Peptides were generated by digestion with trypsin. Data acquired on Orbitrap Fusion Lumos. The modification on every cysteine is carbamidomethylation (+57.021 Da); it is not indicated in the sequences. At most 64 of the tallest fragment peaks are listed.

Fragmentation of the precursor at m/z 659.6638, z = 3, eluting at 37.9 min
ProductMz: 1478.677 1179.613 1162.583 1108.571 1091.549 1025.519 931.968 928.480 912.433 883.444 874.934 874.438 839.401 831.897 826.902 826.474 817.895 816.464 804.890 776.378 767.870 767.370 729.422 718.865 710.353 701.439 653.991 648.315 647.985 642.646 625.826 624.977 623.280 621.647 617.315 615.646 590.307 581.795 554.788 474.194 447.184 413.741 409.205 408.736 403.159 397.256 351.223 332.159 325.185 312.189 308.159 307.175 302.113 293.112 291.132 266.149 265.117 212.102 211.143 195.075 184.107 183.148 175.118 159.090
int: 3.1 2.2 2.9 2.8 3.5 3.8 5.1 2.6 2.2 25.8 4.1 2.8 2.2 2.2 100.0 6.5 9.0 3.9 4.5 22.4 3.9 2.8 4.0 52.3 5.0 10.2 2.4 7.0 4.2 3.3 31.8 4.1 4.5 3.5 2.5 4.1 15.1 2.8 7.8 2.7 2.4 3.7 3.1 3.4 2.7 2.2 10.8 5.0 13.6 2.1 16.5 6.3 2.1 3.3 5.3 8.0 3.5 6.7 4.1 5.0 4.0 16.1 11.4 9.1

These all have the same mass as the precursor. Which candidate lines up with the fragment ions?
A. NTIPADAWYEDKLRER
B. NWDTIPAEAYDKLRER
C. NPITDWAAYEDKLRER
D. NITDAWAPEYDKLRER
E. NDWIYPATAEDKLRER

Answer: C

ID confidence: confident
What each peak is: 159.090: imm. W, 175.118: y_1, 183.148: int. PI-CO, 184.107: a_2, 195.075: b_2-NH3, 211.143: int. PI, 212.102: b_2, 265.117: int. YE-CO, 293.112: int. YE, 302.113: int. DW, 307.175: b_3-H2O, 308.159: b_3-NH3, 312.189: int. PIT, 325.185: b_3, 351.223: y_5++, 403.159: int. TDW, 408.736: y_6++, 409.205: b_4-NH3, 474.194: int. TDWA, 554.788: y_8++, 581.795: y_9-NH3++, 590.307: y_9++, 617.315: y_10-NH3++, 621.647: y_15+++, 625.826: y_10++, 653.991: precursor-NH3+++, 701.439: y_5, 710.353: y_11-NH3++, 718.865: y_11++, 767.370: y_12-H2O++, 767.870: y_12-NH3++, 776.378: y_12++, 816.464: y_6, 817.895: y_13-H2O++, 826.902: y_13++, 874.438: y_14-H2O++, 874.934: y_14-NH3++, 883.444: y_14++, 928.480: y_7-NH3, 931.968: y_15++, 1091.549: y_8-NH3, 1108.571: y_8, 1162.583: y_9-NH3, 1179.613: y_9